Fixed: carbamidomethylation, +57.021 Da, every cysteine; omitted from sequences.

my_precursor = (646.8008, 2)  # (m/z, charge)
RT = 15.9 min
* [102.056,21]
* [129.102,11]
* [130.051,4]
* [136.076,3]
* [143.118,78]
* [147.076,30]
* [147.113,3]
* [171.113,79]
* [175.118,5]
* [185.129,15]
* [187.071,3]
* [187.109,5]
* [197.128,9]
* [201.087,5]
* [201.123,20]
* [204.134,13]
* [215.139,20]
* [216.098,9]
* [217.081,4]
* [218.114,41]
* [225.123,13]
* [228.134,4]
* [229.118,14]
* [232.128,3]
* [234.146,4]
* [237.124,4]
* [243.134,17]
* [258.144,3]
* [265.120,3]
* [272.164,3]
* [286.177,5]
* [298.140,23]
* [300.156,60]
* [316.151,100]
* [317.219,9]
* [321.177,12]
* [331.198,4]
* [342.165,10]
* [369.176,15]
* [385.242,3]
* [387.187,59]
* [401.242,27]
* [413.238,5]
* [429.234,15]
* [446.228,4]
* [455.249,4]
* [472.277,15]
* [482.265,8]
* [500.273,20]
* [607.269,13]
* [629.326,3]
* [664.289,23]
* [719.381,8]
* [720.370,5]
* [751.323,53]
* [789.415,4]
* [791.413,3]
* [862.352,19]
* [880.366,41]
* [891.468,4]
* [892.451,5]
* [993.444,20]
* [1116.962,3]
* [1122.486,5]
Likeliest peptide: GLELESGGNDSSK [0.99]
PTMs: none; Molecular formula: C51H85N15O24; Calculated mass: 1291.5892 Da; Explained intensity: 48%; Bond coverage: 9 of 12; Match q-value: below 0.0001; Order not fixed by the main ion series: G1-L2, G8-D10
Ion assignments: 102.056 is immonium E, 129.102 is y1-H2O, 143.118 is a2, 147.113 is y1, 171.113 is b2, 234.146 is y2, 272.164 is a3, 300.156 is b3, 321.177 is y3, 387.187 is int(LESG), 413.238 is b4, 607.269 is y6, 664.289 is y7, 751.323 is y8, 862.352 is y9-H2O, 880.366 is y9, 993.444 is y10, 1122.486 is y11

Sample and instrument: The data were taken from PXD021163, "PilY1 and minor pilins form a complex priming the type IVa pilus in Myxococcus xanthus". Origin (species): Myxococcus xanthus DK 1622. Recorded for this sample: strain: DK1622 derivative. Protease used: trypsin. MS used: Q Exactive.